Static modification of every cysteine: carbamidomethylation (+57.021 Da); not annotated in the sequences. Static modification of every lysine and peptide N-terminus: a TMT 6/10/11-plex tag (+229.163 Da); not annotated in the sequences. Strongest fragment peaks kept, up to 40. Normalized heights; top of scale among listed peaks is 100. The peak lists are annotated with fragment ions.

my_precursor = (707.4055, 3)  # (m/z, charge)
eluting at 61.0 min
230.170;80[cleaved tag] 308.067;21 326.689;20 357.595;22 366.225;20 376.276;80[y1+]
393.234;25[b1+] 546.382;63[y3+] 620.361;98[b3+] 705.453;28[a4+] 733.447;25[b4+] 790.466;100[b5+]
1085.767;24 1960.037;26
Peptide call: YLNLGLQQTEGQGLK (probable, 90%)
Mods: only the fixed ones
Share of listed intensity explained: 79%

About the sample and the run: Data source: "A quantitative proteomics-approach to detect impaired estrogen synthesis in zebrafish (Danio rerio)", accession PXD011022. Derived from Danio rerio. Recorded for this sample: material: testis; time: 21 days exposure. The peptides come from proteins digested with trypsin. Data were collected on Q Exactive.